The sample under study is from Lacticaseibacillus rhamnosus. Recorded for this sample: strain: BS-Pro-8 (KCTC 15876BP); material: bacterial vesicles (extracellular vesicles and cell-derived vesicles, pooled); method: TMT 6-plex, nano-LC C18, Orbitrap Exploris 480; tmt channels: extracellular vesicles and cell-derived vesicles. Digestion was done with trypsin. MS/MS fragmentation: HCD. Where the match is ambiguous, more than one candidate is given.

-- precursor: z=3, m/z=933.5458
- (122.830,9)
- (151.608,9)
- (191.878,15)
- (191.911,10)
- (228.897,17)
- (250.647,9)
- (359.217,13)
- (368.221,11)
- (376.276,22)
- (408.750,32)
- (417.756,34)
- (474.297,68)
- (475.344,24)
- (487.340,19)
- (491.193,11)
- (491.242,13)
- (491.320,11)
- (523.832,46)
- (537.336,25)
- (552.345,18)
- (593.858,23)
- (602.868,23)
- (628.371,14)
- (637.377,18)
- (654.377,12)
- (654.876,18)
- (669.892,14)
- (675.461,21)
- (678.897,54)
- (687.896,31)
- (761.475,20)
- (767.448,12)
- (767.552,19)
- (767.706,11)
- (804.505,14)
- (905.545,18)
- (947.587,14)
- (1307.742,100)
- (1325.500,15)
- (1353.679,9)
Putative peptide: (+229.16)-AVHPTVLVGTSTVPGTFTESIVK(+229.16) - confident, 99%
Modified residues: a TMT 6/10/11-plex tag on the N-terminus and a TMT 6/10/11-plex tag on K23 | Monoisotopic mass: 2797.5995 Da | Precursor mass error: +5.7 ppm | Intensity explained: 67%
Peak assignments: 376.276 y1, 475.344 y2, 675.461 y4, 804.505 y5, 905.545 y6, 1307.742 y10, 654.377 y10^2+, 537.336 b3, 368.221 b5^2+, 417.756 b6^2+, 947.587 b7, 474.297 b7^2+, 523.832 b8^2+, 552.345 b9^2+, 602.868 b10^2+, 359.217 b5-18^2+, 408.750 b6-18^2+, 593.858 b10-18^2+, 637.377 b11-18^2+, 687.896 b12-18^2+, 654.876 y10^2+ isotope